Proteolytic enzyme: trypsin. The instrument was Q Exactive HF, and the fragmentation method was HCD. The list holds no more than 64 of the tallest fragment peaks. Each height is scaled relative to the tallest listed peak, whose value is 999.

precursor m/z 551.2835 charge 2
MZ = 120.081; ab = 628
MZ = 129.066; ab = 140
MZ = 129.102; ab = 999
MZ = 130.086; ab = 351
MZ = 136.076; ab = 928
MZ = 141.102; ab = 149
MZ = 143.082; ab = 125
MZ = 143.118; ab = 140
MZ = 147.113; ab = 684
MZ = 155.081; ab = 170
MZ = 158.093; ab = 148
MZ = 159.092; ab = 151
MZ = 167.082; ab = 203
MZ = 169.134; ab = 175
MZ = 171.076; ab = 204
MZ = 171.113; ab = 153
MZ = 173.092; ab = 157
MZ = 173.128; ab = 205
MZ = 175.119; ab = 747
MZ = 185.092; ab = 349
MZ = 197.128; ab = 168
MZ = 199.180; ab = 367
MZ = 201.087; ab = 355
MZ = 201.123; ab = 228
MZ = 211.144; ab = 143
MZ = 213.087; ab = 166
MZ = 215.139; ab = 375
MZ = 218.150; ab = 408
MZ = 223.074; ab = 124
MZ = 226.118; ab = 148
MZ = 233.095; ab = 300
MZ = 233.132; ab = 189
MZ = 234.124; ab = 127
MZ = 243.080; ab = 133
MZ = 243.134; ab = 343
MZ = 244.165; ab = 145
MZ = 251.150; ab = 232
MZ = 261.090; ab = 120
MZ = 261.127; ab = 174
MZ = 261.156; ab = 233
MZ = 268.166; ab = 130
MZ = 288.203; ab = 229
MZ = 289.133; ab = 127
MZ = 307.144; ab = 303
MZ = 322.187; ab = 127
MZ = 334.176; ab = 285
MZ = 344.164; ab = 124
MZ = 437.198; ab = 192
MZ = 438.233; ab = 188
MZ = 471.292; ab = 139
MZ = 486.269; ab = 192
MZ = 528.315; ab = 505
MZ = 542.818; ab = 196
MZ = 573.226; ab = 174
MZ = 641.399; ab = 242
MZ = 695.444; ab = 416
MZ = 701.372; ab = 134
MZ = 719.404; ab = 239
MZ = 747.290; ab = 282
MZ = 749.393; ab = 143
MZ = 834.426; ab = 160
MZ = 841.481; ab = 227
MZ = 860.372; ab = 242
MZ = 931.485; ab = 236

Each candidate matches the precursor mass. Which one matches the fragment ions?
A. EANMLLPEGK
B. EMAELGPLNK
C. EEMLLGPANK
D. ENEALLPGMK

EMAELGPLNK, listed as B. b and y ions matched to peaks: 2 for A, 7 for B, 3 for C and 1 for D.

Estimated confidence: high, 99%
Assignments: y1-H2O (129.102), y1-NH3 (130.086), y1 (147.113), a2 (233.095), b2-H2O (243.080), b2 (261.090), y2 (261.156), y4 (471.292), y5 (528.315), y6 (641.399), y8 (841.481)